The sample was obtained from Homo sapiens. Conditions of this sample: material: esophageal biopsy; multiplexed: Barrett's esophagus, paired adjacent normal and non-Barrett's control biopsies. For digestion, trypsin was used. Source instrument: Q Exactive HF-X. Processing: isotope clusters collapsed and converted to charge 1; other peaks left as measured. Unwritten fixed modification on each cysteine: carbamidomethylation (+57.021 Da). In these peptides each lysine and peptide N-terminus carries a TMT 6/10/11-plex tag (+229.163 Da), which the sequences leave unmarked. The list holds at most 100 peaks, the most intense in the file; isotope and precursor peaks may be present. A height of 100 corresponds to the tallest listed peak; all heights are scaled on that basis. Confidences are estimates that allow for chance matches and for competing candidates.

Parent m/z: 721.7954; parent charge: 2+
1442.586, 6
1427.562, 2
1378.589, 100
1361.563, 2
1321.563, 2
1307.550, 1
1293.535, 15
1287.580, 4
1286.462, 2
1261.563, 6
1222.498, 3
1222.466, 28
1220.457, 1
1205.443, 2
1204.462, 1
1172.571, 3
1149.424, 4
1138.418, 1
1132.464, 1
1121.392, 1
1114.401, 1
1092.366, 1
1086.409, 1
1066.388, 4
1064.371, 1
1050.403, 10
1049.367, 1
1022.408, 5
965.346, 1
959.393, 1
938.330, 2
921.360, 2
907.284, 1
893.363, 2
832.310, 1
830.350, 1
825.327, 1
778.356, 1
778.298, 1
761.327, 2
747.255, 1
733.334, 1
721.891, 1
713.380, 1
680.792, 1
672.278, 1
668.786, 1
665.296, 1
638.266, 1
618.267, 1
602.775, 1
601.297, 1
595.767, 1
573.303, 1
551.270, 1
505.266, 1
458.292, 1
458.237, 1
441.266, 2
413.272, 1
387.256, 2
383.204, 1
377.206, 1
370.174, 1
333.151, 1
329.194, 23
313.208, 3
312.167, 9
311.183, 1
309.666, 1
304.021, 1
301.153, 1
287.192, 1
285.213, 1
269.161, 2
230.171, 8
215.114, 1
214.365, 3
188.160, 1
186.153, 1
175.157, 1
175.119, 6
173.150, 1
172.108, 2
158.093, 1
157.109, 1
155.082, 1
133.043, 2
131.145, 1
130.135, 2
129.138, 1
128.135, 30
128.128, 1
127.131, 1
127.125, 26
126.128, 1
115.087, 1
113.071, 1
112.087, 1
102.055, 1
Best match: M(ox)QCCCEPGR [99%]
Elemental formula: C51[13C]4H92N17[15N]O19S4; Monoisotopic mass: 1441.5774 Da; Mass error: -0.8 ppm; Matched intensity: 41%; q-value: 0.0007; From protein: Fibrillin-2 (FBN2, P35556); Protein positions: 386-394; Protein's organism: Homo sapiens; Order not shown by the fragments: P7-G8
Marked peaks: 102.06 -> immonium E, 112.09 -> immonium R-NH3, 126.13 -> tag reporter, 127.13 -> tag reporter, 127.13 -> tag reporter, 128.13 -> tag reporter, 128.14 -> tag reporter, 129.14 -> tag reporter, 130.14 -> tag reporter, 131.15 -> tag reporter, 133.04 -> immonium C(cam), 157.11 -> y1-H2O, 158.09 -> y1-NH3, 175.12 -> y1, 215.11 -> y2-NH3, 230.17 -> tag ion, 311.18 -> y3-H2O, 312.17 -> y3-NH3, 329.19 -> y3, 377.21 -> b1, 441.27 -> b2-CH4SO, 458.24 -> y4, 505.27 -> b2, 601.30 -> b3-CH4SO, 618.27 -> y5, 665.30 -> b3, 761.33 -> b4-CH4SO, 778.30 -> y6, 825.33 -> b4, 921.36 -> b5-CH4SO, 938.33 -> y7, 1049.37 -> y8-NH3, 1050.40 -> b6-CH4SO, 1066.39 -> y8, 1086.41 -> a6, 1114.40 -> b6, 1442.59 -> prec